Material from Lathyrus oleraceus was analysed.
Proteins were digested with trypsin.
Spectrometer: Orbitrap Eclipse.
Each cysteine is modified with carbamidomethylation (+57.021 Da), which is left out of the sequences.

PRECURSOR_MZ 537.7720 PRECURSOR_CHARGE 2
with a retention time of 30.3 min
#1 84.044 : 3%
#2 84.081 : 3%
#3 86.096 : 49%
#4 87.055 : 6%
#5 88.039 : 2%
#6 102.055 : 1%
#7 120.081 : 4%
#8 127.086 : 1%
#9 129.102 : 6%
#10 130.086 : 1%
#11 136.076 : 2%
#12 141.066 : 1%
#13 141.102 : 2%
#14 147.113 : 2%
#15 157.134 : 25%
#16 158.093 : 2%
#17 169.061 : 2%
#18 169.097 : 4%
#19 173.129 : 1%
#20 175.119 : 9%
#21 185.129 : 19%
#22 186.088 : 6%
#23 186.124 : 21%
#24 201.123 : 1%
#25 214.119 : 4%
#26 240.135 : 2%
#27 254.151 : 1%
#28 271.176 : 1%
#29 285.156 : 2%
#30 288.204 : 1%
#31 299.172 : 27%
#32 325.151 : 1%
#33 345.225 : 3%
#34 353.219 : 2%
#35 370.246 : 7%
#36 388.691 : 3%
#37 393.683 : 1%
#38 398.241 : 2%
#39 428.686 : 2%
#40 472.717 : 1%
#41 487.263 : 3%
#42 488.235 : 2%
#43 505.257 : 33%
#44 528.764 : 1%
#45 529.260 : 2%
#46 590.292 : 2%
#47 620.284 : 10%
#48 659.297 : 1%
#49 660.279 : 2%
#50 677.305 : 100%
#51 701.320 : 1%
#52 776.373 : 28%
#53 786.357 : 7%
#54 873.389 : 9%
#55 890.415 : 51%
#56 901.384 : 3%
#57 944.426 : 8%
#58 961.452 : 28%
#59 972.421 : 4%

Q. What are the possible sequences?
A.
* IANVGDCGLR (0.99)

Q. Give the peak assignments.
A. 677.305 is y6+, 890.415 is y8+, 86.096 is imm(L/I), 505.257 is y4+, 776.373 is y7+, 961.452 is y9+, 299.172 is b3+, 157.134 is a2+, 186.124 is NV-CO internal, 185.129 is b2+, 620.284 is y5+, 873.389 is y8-NH3+, 175.119 is y1+, 944.426 is y9-NH3+, 370.246 is a4+, 87.055 is imm(N), 186.088 is AN internal, 214.119 is NV internal, 345.225 is y3+, 388.691 is y7++, 660.279 is y6-NH3+, 398.241 is b4+, 285.156 is ANV internal, 88.039 is imm(D), 158.093 is y1-NH3+, 529.260 is prec-NH3++, 271.176 is a3+, 288.204 is y2+, 528.764 is prec-H2O++, 472.717 is y9-NH3++, 659.297 is y6-H2O+

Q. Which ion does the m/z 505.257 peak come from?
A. m/z 505.257: y4+, the last 4 residues (CGLR), charge 1+.

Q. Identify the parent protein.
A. Protein phosphatase (KIW84_054374, A0A9D5AHD3, Pisum sativum), residues 162 to 171 (not unique: other genes encoding it, 1).

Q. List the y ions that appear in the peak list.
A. y1, y2, y3, y4, y5, y6, y7, y8 and y9.